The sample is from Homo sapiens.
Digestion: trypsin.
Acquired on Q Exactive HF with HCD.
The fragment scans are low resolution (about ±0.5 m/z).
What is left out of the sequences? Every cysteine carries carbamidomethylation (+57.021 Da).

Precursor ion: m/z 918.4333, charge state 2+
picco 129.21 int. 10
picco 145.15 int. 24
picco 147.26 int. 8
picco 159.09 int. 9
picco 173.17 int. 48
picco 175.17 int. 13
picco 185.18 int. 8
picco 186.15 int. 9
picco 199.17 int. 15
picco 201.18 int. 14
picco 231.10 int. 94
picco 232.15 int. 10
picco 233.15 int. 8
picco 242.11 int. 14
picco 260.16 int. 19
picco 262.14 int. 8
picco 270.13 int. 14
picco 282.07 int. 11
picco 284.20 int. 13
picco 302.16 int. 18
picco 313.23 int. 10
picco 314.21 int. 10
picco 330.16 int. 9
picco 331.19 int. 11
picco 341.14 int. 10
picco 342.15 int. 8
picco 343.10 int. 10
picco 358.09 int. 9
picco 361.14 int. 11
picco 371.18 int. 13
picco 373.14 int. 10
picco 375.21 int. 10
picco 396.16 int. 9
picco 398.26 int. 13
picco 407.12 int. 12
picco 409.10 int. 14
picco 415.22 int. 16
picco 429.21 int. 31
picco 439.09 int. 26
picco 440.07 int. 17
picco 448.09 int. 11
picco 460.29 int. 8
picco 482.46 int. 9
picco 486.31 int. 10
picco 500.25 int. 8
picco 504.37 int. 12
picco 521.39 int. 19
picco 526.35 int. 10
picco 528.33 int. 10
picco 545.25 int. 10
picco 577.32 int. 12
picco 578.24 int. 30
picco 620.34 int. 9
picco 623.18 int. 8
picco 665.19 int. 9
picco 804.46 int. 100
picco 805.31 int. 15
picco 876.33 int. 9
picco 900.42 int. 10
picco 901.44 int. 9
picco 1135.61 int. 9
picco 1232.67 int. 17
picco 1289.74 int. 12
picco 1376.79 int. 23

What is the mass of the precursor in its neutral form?
1834.852 Da, i.e. (m/z − 1.00728) × 2.

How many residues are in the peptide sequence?
18 residues long.

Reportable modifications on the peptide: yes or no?
No reportable modification.

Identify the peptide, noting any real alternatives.
#1 TAESASGPSEDPSVNFLK | confident, 99%

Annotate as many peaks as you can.
147.26 y1, 260.16 y2, 521.39 y4, 620.34 y5, 804.46 y7, 1135.61 y10, 1232.67 y11, 1289.74 y12, 1376.79 y13, 173.17 b2, 302.16 b3, 460.29 b5, 129.21 y1-H2O, 504.37 y4-NH3, 284.20 b3-H2O, 371.18 b4-H2O, 145.15 a2, 361.14 a4, 805.31 y7 iso1

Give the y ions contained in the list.
y1, y2, y4, y5, y7, y10, y11, y12 and y13.

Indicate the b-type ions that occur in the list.
b2, b3 and b5.

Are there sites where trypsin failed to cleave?
There are none.

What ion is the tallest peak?
Peak m/z 804.46 -> y7: the last 7 residues (PSVNFLK), charge 1+.